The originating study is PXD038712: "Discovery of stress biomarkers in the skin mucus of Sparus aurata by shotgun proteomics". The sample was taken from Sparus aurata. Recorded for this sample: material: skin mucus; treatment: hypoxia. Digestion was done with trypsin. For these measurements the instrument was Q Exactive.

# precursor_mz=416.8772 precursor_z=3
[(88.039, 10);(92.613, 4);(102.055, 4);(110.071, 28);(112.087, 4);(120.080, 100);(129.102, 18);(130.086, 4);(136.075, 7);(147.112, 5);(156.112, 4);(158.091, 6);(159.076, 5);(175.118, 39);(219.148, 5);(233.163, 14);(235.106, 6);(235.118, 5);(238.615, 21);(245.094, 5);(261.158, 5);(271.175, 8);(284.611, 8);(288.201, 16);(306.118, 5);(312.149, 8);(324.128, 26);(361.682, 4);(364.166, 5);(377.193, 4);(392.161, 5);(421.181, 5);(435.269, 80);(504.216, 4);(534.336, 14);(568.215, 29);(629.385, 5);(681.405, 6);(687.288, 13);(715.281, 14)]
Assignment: DAHPM[Oxidation]FVFLR 0.99
Modifications: oxidation on M5; Error: -1.9 ppm; Share of listed intensity explained: 81%; Bond coverage: 7 of 9; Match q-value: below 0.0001; Neutral mass: 1247.610 Da; Residues the ladder does not order: D1-H3
Marked peaks: y1+ at 175.118 | y2+ at 288.201 | y3+ at 435.269 | y4+ at 534.336 | y5+ at 681.405 | b3+ at 324.128 | b4+ at 421.181 | b5+ at 568.215 | b5++ at 284.611 | b6+ at 715.281 | y1-NH3+ at 158.091 | y2-NH3+ at 271.175 | b3-H2O+ at 306.118 | b5-CH4SO+ at 504.216 | a1+ at 88.039 | a2+ at 159.076 | a6+ at 687.288 | internal-FL-CO at 233.163 | internal-HP at 235.118 | internal-PM[Oxidation] at 245.094 | internal-FL at 261.158 | internal-PM[Oxidation]F at 392.161 | H immonium at 110.071 | R-NH3 immonium at 112.087 | F immonium at 120.080